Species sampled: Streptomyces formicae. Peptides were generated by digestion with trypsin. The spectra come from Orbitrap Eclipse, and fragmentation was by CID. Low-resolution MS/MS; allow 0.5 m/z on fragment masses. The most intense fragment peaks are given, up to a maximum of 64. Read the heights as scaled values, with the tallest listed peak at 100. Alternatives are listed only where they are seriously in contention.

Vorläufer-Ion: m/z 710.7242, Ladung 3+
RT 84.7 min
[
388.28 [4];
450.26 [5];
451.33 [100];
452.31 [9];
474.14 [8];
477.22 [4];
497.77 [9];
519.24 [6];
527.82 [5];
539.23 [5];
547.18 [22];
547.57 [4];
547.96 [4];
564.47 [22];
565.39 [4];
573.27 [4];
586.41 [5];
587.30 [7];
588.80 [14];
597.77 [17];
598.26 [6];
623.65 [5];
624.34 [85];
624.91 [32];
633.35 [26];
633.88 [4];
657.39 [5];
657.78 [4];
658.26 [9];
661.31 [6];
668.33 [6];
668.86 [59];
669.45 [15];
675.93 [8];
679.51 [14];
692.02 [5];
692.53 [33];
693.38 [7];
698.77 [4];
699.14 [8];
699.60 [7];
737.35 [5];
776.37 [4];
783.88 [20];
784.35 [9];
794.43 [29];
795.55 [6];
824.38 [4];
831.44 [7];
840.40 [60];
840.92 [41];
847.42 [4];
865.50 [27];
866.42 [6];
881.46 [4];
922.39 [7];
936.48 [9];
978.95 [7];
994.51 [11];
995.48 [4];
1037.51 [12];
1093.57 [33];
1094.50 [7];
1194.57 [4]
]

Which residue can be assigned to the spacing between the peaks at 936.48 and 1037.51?
They sit 101.03 apart, and that matches threonine (T) (residue mass 101.05).

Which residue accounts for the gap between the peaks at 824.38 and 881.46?
gap=57.08; residue=glycine (G); residue mass=57.02

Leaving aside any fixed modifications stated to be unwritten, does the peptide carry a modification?
Yes. To report: a TMTpro tag on the N-terminus and a TMTpro tag on K15.

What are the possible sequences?
[+304.2071]-GDPYSGLVTAADDLK[+304.2071] 0.99

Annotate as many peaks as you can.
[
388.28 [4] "?";
450.26 [5] "?";
451.33 [100] "y1";
452.31 [9] "y1 isotope";
474.14 [8] "?";
477.22 [4] "b2";
497.77 [9] "b7 2+";
519.24 [6] "y7 2+";
527.82 [5] "?";
539.23 [5] "?";
547.18 [22] "b8 2+";
547.57 [4] "?";
547.96 [4] "?";
564.47 [22] "y2";
565.39 [4] "y2 isotope";
573.27 [4] "?";
586.41 [5] "?";
587.30 [7] "?";
588.80 [14] "b9-H2O 2+";
597.77 [17] "b9 2+";
598.26 [6] "?";
623.65 [5] "?";
624.34 [85] "b10-H2O 2+";
624.91 [32] "?";
633.35 [26] "b10 2+";
633.88 [4] "?";
657.39 [5] "?";
657.78 [4] "?";
658.26 [9] "?";
661.31 [6] "?";
668.33 [6] "?";
668.86 [59] "b11 2+";
669.45 [15] "?";
675.93 [8] "?";
679.51 [14] "y3";
692.02 [5] "?";
692.53 [33] "?";
693.38 [7] "?";
698.77 [4] "?";
699.14 [8] "?";
699.60 [7] "?";
737.35 [5] "b4";
776.37 [4] "?";
783.88 [20] "b13 2+";
784.35 [9] "?";
794.43 [29] "y4";
795.55 [6] "y4 isotope";
824.38 [4] "b5";
831.44 [7] "b14-H2O 2+";
840.40 [60] "b14 2+";
840.92 [41] "?";
847.42 [4] "?";
865.50 [27] "y5";
866.42 [6] "y5 isotope";
881.46 [4] "b6";
922.39 [7] "?";
936.48 [9] "y6";
978.95 [7] "?";
994.51 [11] "b7";
995.48 [4] "b7 isotope";
1037.51 [12] "y7";
1093.57 [33] "b8";
1094.50 [7] "b8 isotope";
1194.57 [4] "b9"
]